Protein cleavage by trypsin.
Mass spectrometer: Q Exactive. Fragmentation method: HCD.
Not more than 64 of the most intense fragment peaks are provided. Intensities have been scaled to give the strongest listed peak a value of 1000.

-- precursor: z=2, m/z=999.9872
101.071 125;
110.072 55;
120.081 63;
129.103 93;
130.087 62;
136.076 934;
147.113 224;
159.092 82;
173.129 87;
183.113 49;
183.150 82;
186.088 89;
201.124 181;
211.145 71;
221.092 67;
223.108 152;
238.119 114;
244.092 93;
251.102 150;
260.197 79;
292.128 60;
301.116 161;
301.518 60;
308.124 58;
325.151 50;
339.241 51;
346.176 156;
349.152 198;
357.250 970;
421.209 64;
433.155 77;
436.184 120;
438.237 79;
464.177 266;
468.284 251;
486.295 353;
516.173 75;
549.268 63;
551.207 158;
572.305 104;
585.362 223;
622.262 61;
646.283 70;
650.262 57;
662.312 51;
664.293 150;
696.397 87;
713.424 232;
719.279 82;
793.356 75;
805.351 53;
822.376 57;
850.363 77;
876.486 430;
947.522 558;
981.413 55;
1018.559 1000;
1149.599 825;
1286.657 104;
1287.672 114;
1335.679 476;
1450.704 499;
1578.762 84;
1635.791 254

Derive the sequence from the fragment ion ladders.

For the precursor at m/z 999.9872 in charge state 2+, the neutral mass is 1997.960 Da.

y ions read from the C-terminal end; the starting point is water plus a proton (19.018):
y1 147.113: +128.095 = K
y2 260.197: +113.084 = L/I
y3 357.250: +97.053 = P
y4 486.295: +129.045 = E
y5 585.362: +99.067 = V
y6 713.424: +128.062 = Q
y7 876.486: +163.062 = Y
y8 947.522: +71.036 = A
y9 1018.559: +71.037 = A
y10 1149.599: +131.040 = M
y11 1335.679: +186.080 = W
y12 1450.704: +115.025 = D
y13 1578.762: +128.058 = Q
y14 1635.791: +57.029 = G
Whole peptide (MH+) minus the last y ion: 363.18 = a stretch of undetermined residues

From a start of one proton (1.007), the b ions read from the N-terminal end:
b2 201.124: +200.117 = a gap that may be L/I + S, or T + V (this step gives no order)
b4 421.209: +220.085 = a gap that may be G + Y (this step gives no order)
b5 549.268: +128.059 = Q
b6 664.293: +115.025 = D
b8 981.413: +317.120 = a gap that may be M + W (this step gives no order)

Given the precursor mass, the b ion at 201.124 and the y ion at 1635.791 break bonds that are 163.06 apart: Y

Partial sequence: [200.117 Da]YGQDWMAAYQVEPLK. Any L could be I.

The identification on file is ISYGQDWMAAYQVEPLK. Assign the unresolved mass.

IS accounts for the 200.117 gap (calc. 200.116).
The peptide's calculated mass is 1997.956 Da.

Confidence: very strong
Interpreted peaks: 101.071 (imm Q), 129.103 (y1-H2O), 130.087 (y1-NH3), 136.076 (imm Y), 147.113 (y1), 159.092 (imm W), 173.129 (a2), 183.113 (b2-H2O), 183.150 (int PL-CO), 186.088 (int GQ), 201.124 (b2), 211.145 (int PL), 221.092 (int YG), 223.108 (int SY-CO), 244.092 (int QD), 251.102 (int SY), 260.197 (y2), 292.128 (int YQ), 301.116 (int GQD), 308.124 (int SYG), 339.241 (y3-H2O), 346.176 (b3-H2O), 349.152 (int YGQ), 357.250 (y3), 421.209 (b4), 433.155 (int DWM), 436.184 (int SYGQ), 464.177 (int YGQD), 468.284 (y4-H2O), 486.295 (y4), 549.268 (b5), 585.362 (y5), 646.283 (b6-H2O), 664.293 (b6), 696.397 (y6-NH3), 713.424 (y6), 876.486 (y7), 947.522 (y8), 981.413 (b8), 1018.559 (y9), 1149.599 (y10), 1335.679 (y11), 1450.704 (y12), 1578.762 (y13), 1635.791 (y14)